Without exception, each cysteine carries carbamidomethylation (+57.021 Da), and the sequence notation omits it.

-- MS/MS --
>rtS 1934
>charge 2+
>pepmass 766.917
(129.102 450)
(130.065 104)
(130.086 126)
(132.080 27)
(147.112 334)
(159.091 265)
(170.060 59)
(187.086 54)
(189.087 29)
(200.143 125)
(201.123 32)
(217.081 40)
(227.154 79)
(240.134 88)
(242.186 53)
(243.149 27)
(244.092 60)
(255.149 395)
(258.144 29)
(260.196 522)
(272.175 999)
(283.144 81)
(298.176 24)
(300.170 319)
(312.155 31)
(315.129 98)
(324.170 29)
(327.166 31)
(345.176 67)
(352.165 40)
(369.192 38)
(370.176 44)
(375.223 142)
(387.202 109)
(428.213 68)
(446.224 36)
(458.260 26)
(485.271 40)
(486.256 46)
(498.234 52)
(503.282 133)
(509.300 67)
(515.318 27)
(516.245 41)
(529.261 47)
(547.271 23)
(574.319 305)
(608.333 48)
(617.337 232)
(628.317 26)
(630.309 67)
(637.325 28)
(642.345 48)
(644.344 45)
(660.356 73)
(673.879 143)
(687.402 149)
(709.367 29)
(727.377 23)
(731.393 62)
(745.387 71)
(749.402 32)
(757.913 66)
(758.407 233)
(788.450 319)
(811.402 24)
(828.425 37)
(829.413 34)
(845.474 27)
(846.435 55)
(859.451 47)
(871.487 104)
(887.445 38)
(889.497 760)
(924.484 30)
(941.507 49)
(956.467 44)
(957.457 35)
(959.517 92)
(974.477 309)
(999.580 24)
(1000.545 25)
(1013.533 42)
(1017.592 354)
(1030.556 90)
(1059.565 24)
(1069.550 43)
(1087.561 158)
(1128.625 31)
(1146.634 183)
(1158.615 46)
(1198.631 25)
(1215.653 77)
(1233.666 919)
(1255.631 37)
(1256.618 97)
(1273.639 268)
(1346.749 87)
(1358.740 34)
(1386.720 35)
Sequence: WLSEKTTLAQDIK
Est. probability: 0.99
Competing matches: none close
Modifications: none
Matched intensity: 80%
Bond coverage: 12 of 12
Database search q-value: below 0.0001
Protein's organism: Flavobacterium johnsoniae
Measured neutral mass: 1531.819 Da
Order taken from the database: none
Explained peaks: 129.102 [y1-H2O], 130.086 [y1-NH3], 147.112 [y1], 159.091 [imm. W], 189.087 [int. SE-CO], 201.123 [int. LS], 217.081 [int. SE], 240.134 [int. EK-H2O], 242.186 [y2-H2O], 244.092 [int. QD], 258.144 [int. EK], 260.196 [y2], 272.175 [a2], 300.170 [b2], 315.129 [int. AQD], 327.166 [int. SEK-H2O], 345.176 [int. SEK], 369.192 [b3-H2O], 375.223 [y3], 387.202 [b3], 428.213 [int. LAQD], 446.224 [int. SEKT], 458.260 [int. LSEK], 485.271 [y4-H2O], 486.256 [y4-NH3], 498.234 [b4-H2O], 503.282 [y4], 509.300 [y9 2+], 516.245 [b4], 574.319 [y5], 608.333 [y11-H2O 2+], 617.337 [y11 2+], 628.317 [b11-H2O 2+], 637.325 [b11 2+], 644.344 [b5], 673.879 [y12 2+], 687.402 [y6], 727.377 [b6-H2O], 745.387 [b6], 757.913 [precursor-H2O 2+], 758.407 [precursor-NH3 2+], 788.450 [y7], 828.425 [b7-H2O], 829.413 [b7-NH3], 846.435 [b7], 871.487 [y8-H2O], 889.497 [y8], 941.507 [b8-H2O], 959.517 [b8], 999.580 [y9-H2O], 1013.533 [b9-NH3], 1017.592 [y9], 1030.556 [b9], 1128.625 [y10-H2O], 1146.634 [y10], 1158.615 [b10], 1215.653 [y11-H2O], 1233.666 [y11], 1255.631 [b11-H2O], 1256.618 [b11-NH3], 1273.639 [b11], 1346.749 [y12], 1386.720 [b12]

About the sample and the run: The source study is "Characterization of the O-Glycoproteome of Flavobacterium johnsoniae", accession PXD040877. The sample was obtained from Flavobacterium johnsoniae UW101. Conditions of this sample: strain: UW101; extract: SDS-PAGE gel bands, trypsin digest. Cleaved with trypsin. Measured on Orbitrap Fusion Lumos.